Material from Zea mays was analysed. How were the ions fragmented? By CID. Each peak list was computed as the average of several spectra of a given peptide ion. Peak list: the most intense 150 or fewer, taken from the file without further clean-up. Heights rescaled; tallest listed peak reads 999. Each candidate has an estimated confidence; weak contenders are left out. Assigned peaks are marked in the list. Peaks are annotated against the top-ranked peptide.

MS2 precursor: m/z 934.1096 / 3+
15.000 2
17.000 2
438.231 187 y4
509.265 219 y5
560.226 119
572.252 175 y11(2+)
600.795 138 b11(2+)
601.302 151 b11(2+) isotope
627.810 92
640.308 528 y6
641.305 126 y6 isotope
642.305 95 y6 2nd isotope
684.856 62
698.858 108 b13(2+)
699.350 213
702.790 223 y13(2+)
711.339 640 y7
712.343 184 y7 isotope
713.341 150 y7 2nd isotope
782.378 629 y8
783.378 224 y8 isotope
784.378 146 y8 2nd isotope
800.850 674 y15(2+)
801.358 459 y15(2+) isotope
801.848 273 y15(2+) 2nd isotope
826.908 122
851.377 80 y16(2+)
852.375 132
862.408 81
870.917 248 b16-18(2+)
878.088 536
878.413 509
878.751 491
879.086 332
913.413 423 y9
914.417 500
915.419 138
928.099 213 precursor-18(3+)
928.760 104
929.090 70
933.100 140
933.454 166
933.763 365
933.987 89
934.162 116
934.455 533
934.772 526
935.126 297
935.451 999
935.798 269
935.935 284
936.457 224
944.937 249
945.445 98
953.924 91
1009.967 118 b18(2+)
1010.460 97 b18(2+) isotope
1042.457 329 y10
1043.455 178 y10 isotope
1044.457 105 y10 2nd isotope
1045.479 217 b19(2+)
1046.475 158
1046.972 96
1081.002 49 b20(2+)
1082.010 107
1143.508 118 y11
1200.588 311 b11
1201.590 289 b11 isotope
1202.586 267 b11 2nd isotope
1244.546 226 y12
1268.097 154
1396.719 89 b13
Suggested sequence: AIIFSHPADFTPVC(cam)TTEMAAMAGYAK (highly likely, 90%)
Modified residues: carbamidomethylation on C14
Formula: C125H190N30O37S3
Monoisotopic mass: 2799.3070 Da
Matched intensity: 51%
Cleavages seen: 12 of 25
Taxon: Zea mays
Stretches of unproven order: A1-F10, P12-V13, G23-K26